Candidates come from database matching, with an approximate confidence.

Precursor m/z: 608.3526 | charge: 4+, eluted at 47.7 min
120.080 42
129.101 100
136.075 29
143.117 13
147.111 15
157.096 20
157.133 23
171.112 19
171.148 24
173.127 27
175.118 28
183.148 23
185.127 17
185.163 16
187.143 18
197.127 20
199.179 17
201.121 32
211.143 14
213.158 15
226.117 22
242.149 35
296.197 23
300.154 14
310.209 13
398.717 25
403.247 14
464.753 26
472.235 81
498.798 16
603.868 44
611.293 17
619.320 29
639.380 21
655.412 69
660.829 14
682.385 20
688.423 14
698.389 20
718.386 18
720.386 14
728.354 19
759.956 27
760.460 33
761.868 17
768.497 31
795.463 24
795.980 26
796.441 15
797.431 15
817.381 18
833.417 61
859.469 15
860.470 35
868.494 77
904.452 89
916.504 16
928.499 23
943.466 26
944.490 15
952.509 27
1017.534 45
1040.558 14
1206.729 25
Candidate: GVSAGDQLIAGALAPIKPGNALQLR, probability 0.90
PTMs: none | Molecular formula: C107H184N32O32 | Theoretical neutral mass: 2429.3754 Da | Bonds covered: 8 of 24 | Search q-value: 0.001 | Precursor neutral mass: 2429.381 Da | Order taken from the database: G1-V2, S3-L8, I9-A10, G11-L13, P15-I16, P18-L24
Assignments: y1+ = 175.118, y8+ = 868.494, y9++ = 498.798, y11+ = 1206.729, y11++ = 603.868, y12++ = 639.380, y15++ = 759.956, b2+ = 157.096, b8+ = 728.354, b3-H2O+ = 226.117, a2+ = 129.101, int(IAG) = 242.149, y15++ isotope = 760.460

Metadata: The digest was prepared with trypsin. Setup: Orbitrap Exploris 480, HCD.